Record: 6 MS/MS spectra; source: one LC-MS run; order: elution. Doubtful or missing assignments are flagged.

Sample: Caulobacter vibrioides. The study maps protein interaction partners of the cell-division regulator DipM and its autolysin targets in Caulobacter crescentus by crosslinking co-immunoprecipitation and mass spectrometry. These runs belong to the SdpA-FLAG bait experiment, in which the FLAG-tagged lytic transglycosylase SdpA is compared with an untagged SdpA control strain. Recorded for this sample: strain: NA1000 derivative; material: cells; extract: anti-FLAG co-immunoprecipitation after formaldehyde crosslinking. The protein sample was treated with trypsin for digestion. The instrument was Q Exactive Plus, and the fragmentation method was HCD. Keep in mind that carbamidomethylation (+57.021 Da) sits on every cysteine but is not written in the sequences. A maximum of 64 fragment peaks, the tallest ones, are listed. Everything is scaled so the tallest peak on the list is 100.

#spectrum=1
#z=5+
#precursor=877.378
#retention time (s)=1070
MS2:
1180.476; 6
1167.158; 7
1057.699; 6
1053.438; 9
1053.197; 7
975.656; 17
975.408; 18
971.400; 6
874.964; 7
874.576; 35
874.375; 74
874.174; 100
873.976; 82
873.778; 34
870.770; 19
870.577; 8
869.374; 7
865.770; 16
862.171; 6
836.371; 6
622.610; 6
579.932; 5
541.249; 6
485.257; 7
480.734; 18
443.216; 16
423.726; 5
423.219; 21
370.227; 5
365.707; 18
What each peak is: nothing assigned
Match: no reliable match

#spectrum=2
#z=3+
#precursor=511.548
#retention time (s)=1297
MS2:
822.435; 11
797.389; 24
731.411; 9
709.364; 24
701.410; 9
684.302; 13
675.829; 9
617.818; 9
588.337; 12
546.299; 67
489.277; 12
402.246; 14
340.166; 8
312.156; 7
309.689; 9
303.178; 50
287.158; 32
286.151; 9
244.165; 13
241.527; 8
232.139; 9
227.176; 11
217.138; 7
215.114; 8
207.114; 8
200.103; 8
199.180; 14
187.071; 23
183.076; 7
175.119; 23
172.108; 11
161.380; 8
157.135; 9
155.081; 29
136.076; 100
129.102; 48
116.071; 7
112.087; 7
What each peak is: nothing assigned
Match: unassigned

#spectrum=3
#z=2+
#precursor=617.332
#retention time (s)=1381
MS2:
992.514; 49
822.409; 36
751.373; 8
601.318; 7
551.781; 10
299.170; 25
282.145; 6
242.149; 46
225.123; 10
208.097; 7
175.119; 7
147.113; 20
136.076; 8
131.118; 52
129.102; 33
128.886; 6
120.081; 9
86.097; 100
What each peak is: nothing assigned
Match: no peptide assigned

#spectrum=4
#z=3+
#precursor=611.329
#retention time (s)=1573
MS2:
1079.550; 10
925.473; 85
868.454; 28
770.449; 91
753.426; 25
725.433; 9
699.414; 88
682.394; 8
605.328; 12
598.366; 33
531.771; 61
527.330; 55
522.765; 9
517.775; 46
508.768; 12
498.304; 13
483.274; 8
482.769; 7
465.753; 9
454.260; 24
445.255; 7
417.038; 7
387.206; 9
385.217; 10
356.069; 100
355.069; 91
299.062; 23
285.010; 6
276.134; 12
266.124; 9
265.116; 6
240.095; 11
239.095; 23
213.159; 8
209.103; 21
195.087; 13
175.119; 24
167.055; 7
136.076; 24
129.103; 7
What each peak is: nothing assigned
Match: unassigned

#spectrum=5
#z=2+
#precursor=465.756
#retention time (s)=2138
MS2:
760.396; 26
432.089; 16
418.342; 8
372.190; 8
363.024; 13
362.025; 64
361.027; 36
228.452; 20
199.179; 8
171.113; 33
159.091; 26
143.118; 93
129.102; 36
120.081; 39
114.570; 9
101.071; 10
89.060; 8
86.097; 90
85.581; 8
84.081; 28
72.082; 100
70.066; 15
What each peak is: nothing assigned
Match: none found

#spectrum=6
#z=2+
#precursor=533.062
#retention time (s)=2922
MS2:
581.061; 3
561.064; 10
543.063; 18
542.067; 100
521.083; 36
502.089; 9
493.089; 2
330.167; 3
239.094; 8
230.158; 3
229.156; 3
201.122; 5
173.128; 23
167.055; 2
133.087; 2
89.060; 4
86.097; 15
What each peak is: nothing assigned
Match: unassigned